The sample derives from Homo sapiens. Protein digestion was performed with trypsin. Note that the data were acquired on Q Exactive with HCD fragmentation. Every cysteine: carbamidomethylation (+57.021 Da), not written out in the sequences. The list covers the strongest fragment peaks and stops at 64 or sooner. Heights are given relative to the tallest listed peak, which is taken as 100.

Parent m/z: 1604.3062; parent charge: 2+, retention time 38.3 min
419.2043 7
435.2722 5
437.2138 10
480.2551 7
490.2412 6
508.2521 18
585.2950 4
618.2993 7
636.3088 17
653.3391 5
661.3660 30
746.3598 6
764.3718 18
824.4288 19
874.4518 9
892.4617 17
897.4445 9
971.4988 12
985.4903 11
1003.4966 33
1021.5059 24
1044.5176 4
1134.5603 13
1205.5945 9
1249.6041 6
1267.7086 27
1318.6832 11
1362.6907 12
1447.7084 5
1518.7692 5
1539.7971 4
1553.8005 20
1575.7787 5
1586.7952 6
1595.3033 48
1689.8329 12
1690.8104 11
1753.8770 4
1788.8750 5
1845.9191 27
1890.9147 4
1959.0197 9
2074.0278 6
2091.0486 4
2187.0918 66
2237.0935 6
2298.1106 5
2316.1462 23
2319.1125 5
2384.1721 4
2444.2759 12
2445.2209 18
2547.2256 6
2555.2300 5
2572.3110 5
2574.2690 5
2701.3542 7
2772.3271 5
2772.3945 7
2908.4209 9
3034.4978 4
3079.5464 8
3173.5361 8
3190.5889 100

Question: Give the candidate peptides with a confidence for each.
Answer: EGIHAQQKEPMIGVNQELAYFYPELFR (99%)

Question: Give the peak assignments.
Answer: 419.2043 is b4-H2O, 435.2722 is y3, 437.2138 is b4, 480.2551 is a5, 490.2412 is b5-H2O, 508.2521 is b5, 618.2993 is b6-H2O, 636.3088 is b6, 661.3660 is y5, 746.3598 is b7-H2O, 764.3718 is b7, 824.4288 is y6, 874.4518 is b8-H2O, 892.4617 is b8, 971.4988 is y7, 1003.4966 is b9-H2O, 1021.5059 is b9, 1134.5603 is y8, 1205.5945 is y9, 1249.6041 is b11, 1318.6832 is y10, 1362.6907 is b12, 1447.7084 is y11, 1518.7692 is b14, 1539.7971 is y26 2+, 1575.7787 is y12, 1595.3033 is parent-H2O 2+, 1689.8329 is y13, 1788.8750 is y14, 1845.9191 is y15, 1959.0197 is y16, 2074.0278 is b19, 2187.0918 is y18, 2237.0935 is b20, 2298.1106 is y19-H2O, 2316.1462 is y19, 2384.1721 is b21, 2547.2256 is b22, 2555.2300 is y21-NH3, 2572.3110 is y21, 2908.4209 is y24